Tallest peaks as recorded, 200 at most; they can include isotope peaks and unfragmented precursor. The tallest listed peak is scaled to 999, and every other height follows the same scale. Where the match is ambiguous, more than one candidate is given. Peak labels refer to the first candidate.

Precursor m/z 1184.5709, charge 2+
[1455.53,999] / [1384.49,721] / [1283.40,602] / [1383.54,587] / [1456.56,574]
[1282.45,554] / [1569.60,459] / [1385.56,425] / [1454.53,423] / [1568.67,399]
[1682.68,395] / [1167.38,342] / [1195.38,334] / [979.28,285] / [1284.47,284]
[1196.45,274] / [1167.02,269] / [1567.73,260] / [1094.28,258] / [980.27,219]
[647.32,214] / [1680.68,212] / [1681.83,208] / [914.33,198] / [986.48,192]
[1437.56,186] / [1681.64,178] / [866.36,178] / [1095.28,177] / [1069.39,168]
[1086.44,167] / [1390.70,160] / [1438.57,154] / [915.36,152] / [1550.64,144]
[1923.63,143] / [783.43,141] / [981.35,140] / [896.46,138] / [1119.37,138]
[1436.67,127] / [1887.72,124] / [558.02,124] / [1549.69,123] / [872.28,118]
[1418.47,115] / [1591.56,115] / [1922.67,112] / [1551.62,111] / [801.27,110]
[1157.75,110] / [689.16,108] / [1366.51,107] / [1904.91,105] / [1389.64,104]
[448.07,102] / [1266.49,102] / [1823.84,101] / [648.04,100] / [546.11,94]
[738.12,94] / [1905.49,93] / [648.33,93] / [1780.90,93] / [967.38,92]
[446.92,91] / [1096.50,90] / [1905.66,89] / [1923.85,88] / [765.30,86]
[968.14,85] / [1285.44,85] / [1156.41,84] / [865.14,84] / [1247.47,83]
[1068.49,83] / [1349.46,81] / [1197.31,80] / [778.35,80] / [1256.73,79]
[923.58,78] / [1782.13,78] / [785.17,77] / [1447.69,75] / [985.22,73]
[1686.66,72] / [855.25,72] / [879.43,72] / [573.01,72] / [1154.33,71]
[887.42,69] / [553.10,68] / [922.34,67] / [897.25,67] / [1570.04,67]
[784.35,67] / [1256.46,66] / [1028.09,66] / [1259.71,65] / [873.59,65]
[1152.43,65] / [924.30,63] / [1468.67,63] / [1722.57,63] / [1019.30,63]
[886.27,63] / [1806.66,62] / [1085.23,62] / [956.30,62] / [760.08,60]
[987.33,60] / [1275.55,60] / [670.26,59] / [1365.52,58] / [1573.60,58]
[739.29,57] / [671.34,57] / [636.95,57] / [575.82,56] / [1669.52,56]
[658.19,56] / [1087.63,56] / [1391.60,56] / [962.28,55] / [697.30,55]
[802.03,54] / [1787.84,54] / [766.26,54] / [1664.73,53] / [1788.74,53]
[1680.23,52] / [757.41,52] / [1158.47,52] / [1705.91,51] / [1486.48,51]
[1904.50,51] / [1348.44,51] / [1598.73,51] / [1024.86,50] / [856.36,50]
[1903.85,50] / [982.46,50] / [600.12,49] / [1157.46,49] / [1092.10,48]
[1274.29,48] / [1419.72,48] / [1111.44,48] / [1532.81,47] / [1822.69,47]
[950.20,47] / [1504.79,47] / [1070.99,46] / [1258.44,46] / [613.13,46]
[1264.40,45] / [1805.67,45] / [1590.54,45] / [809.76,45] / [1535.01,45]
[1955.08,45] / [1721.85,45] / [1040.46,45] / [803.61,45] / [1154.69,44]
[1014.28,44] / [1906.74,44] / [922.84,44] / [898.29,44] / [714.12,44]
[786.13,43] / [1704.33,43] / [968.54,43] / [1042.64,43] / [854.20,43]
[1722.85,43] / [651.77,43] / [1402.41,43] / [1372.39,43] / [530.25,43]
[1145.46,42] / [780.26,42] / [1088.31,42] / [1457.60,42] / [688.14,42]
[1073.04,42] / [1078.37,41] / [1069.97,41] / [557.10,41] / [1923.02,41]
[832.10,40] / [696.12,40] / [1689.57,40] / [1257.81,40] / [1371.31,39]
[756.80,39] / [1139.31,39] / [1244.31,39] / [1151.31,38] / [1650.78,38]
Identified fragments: 546.11 -> y5+ | 647.32 -> y6+ +T | 778.35 -> y7+ +M | 922.34 -> y9+ +GS | 979.28 -> y10+ +G | 1094.28 -> y11+ +D | 1195.38 -> y12+ +T | 1282.45 -> y13+ +S | 1383.54 -> y14+ +T | 1454.53 -> y15+ +A | 1567.73 -> y16+ +L | 1680.68 -> y17+ +L | 688.14 -> b7+ | 801.27 -> b8+ +L | 914.33 -> b9+ +L | 1086.44 -> b11+ +AT | 1389.64 -> b14+ +STD | 1590.54 -> b17+ +GGS | 1822.69 -> b19+ +MT | 962.28 -> y10-NH3+ | 1264.40 -> y13-H2O+ | 1365.52 -> y14-H2O+ | 1366.51 -> y14-NH3+ | 1437.56 -> y15-NH3+ | 1550.64 -> y16-NH3+ | 670.26 -> b7-H2O+ | 967.38 -> b10-H2O+ | 1068.49 -> b11-H2O+ | 1256.46 -> b13-H2O+ | 1903.85 -> b20-H2O+ | 980.27 -> y10+ iso1 | 1087.63 -> b11+ iso1 | 1095.28 -> y11+ iso1 | 1196.45 -> y12+ iso1 | 1438.57 -> y15-NH3+ iso1 | 1551.62 -> y16-NH3+ iso1 | 1681.64 -> y17+ iso1
Sequences that fit: {"LSDGSEVLLATSTDGGSMTVQSGR": "very high"}
Modified residues: none
Formula: C95H162N28O40S
Calculated monoisotopic mass: 2367.1224 Da
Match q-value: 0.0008

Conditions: The specimen is from Rhizobium cf. leguminosarum. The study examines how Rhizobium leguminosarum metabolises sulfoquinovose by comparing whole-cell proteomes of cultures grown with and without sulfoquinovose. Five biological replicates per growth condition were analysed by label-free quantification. Experimental condition: material: whole cell lysate; treatment: sulfoquinovose. Digest: trypsin. Mass spectrometer: LTQ Orbitrap Elite. Fragmentation method: CID. Fragment masses are of low resolution, good to about 0.5 m/z.